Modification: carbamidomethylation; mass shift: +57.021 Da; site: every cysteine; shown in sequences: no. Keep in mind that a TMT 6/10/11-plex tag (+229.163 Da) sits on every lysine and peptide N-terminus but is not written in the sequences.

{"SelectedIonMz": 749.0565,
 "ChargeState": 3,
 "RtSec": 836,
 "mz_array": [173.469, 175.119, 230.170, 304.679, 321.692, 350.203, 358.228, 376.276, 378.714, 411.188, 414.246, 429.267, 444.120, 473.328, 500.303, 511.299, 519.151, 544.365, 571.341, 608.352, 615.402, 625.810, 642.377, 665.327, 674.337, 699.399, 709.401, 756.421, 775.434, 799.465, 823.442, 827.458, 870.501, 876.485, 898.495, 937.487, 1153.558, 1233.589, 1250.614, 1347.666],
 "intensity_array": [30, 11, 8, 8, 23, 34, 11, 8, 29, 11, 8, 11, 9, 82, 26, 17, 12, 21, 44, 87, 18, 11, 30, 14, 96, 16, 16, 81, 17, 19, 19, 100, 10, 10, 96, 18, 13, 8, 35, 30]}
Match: QAAAAGGAAPPSENNTPPPAAR
Conf.: 0.99
Modified residues: only the fixed ones; Error: +1.2 ppm; Source protein: Eukaryotic translation initiation factor 3 subunit A (TIF32, G0SHB1); Protein's organism: Chaetomium thermophilum; Precursor neutral mass: 2244.148 Da; Stretches of unproven order: S12-E13, P19-A21
Marked peaks: [(827.46, "b8"), (674.34, "y13(2+)"), (898.50, "b9"), (608.35, "y6"), (756.42, "b7"), (571.34, "b4"), (1250.61, "y12"), (642.38, "b5"), (1347.67, "y13"), (500.30, "b3"), (823.44, "y8"), (799.47, "a8"), (937.49, "y9"), (511.30, "y5"), (699.40, "b6"), (709.40, "y7"), (665.33, "y13-H2O(2+)"), (1153.56, "y11"), (175.12, "y1"), (429.27, "b2"), (358.23, "b1"), (411.19, "int(PPSE)"), (625.81, "y12(2+)"), (870.50, "a9"), (230.17, "intact tag"), (1233.59, "y12-NH3"), (304.68, "y6(2+)"), (414.25, "y4")]

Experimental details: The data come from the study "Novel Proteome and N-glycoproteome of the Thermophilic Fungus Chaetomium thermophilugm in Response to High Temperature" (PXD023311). The sample material stems from Thermochaetoides thermophila. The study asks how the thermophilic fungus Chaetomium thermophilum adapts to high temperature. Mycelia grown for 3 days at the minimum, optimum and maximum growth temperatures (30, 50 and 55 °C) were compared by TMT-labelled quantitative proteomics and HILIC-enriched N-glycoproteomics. Conditions of this sample: strain: CGMCC 3.17990; material: mycelium; medium: CCM medium; time: 3 days growth; temperature: 30, 50 and 55 °C mixed in one TMT set; fraction: 4. Digestion: trypsin. Peptides were fragmented with HCD and the spectra were recorded on Q Exactive Plus.